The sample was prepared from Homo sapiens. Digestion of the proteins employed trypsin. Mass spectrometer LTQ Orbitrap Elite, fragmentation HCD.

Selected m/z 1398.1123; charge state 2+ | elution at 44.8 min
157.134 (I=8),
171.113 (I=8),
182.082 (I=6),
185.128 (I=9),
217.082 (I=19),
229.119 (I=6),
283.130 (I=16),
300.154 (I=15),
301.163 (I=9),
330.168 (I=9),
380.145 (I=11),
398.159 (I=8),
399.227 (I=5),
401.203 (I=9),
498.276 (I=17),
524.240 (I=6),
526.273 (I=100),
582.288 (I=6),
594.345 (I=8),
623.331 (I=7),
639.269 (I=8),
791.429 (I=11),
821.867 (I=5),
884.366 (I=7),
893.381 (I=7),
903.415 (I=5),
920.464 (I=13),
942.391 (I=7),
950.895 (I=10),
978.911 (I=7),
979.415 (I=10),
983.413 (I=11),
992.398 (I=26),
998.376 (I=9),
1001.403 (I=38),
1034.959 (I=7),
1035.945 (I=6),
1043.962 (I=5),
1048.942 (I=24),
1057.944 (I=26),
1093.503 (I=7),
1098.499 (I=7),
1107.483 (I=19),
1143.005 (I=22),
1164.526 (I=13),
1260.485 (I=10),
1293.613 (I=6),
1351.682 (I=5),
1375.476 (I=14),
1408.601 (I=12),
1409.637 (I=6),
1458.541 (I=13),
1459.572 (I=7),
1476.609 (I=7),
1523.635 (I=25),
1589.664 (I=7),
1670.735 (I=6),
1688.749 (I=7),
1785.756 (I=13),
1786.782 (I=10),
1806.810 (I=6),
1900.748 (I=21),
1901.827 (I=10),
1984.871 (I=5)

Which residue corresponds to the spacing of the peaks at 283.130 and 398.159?
A gap of 115.029 fits aspartate (D), residue mass 115.027.

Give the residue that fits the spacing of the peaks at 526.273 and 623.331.
Difference 97.058, in line with proline (P) (residue mass 97.053).

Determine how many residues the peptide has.
It has 25 residues.

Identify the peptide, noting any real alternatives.
GRSPQPPAEEDEDDFDDTLVAIDTY
Conf.: confident, 99%

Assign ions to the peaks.
526.273,b5
1001.403,b18++
992.398,b18-H2O++
1057.944,b19++
1523.635,b14
1048.942,b19-H2O++
1143.005,b21++
1900.748,b17
1107.483,b20++
217.082,int. DT
283.130,y2
920.464,b9
1785.756,b16
1164.526,b11
1408.601,b13
380.145,y3-H2O
791.429,b8
950.895,b17++
185.128,int. AI
401.203,int. AIDT
330.168,int. DTL
301.163,b3
171.113,int. VA
157.134,int. AI-CO
398.159,y3
639.269,int. PPAEED
623.331,b6
1098.499,b20-H2O++
893.381,b16++
884.366,b16-H2O++
182.082,y1
524.240,int. PPAEE
582.288,y5
229.119,int. ID
399.227,int. VAID

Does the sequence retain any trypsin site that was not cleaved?
It contains 1, located after R2.

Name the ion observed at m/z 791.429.
m/z 791.429 is assigned as b8, that is, the first 8 residues (GRSPQPPA), charge 1+.